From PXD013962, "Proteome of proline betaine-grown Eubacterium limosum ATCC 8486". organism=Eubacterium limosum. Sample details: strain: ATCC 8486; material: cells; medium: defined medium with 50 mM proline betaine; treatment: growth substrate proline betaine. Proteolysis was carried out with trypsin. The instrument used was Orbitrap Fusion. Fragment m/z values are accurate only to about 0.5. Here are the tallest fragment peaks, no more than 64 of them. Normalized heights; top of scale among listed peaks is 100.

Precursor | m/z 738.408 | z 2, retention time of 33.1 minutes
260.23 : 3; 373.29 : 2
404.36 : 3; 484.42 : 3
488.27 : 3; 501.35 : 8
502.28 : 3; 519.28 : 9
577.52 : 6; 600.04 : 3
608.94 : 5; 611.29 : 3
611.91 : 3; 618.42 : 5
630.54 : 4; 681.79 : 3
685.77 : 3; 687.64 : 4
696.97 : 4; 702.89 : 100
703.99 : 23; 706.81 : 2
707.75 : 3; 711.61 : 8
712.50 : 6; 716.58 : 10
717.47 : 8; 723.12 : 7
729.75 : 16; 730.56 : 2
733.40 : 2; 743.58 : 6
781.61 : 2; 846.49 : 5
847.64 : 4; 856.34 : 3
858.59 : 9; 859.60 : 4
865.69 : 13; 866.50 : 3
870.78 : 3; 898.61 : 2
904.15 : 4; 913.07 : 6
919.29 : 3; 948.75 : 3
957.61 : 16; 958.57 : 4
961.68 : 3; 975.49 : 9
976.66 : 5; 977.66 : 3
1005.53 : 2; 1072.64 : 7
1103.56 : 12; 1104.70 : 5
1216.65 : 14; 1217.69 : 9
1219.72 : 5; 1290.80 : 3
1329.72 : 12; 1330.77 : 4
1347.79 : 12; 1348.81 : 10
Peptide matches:
1. KGAFDVDLEQILK (confidence 99%)
Mods: none | Chemical formula: C67H110N16O21 | Calculated mass: 1474.8031 Da | Intensity explained: 42% | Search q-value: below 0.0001 | Measured neutral mass: 1474.801 Da
Peak assignments: 260.23 = y2 | 373.29 = y3 | 404.36 = b4 | 484.42 = y4-NH3 | 501.35 = y4 | 519.28 = b5 | 618.42 = b6 | 630.54 = y5 | 729.75 = precursor-H2O²⁺ | 733.40 = b7 | 743.58 = y6 | 846.49 = b8 | 858.59 = y7 | 859.60 = y7 isotope | 957.61 = y8 | 975.49 = b9 | 976.66 = b9 isotope | 1072.64 = y9 | 1103.56 = b10 | 1104.70 = b10 isotope | 1216.65 = b11 | 1217.69 = b11 isotope | 1219.72 = y10 | 1290.80 = y11 | 1329.72 = b12 | 1347.79 = y12 | 1348.81 = y12 isotope